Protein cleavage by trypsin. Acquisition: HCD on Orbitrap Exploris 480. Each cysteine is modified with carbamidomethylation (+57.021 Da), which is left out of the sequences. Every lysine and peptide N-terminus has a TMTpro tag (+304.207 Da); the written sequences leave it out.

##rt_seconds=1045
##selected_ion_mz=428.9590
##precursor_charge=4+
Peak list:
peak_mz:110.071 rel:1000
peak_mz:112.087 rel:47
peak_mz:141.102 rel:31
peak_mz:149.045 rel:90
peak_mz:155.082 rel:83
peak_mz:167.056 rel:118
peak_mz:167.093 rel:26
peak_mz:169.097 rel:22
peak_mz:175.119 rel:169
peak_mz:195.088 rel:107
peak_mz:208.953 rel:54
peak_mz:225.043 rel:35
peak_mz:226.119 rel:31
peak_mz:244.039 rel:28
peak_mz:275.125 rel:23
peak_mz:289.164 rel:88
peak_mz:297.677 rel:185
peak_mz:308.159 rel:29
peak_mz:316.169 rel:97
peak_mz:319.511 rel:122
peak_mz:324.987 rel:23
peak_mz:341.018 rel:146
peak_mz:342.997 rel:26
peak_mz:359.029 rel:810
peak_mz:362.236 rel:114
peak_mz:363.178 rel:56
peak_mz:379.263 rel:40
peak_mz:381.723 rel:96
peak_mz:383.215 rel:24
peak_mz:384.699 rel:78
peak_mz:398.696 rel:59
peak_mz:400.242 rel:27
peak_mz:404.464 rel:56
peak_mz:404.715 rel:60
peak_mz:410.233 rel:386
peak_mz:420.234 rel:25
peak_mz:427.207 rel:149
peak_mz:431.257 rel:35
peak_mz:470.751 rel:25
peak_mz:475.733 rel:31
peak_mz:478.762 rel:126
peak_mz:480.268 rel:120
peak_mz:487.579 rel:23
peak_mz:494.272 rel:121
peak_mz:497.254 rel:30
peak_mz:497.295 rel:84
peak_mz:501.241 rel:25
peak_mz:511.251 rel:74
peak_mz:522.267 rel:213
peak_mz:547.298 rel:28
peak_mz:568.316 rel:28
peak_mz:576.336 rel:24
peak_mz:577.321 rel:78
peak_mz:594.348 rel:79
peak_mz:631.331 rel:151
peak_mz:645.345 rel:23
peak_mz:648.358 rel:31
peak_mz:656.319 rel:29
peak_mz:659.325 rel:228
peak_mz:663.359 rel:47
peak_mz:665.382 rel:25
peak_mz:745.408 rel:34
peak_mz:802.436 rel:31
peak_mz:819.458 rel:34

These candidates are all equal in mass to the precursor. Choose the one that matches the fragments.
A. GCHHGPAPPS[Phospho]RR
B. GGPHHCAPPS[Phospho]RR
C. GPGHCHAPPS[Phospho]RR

A

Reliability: 99%
Identified fragments: immonium H = 110.071, y8-H3PO4++ = 410.233, b3 = 659.325, b2 = 522.267, y5-H3PO4++ = 297.677, y1 = 175.119, a3 = 631.331, b5++ = 427.207, y9-H3PO4++ = 478.762, a2 = 494.272, b1 = 362.236, int(HG) = 195.088, y7-H3PO4++ = 381.723, y4-H3PO4 = 497.295, int(GP) = 155.082, y5-H3PO4 = 594.348, b7++ = 511.251, parent-H3PO4++++ iso1 = 404.715, b4++ = 398.696, parent-H3PO4++++ = 404.464, int(HGPA) = 363.178, immonium R-NH3 = 112.087, y8-H3PO4 = 819.458, b6++ = 475.733, int(PA-CO) = 141.102, int(GPA) = 226.119, y3-H3PO4 = 400.242, int(HG-CO) = 167.093, y6-H3PO4 = 665.382, int(HH) = 275.125, int(PA) = 169.097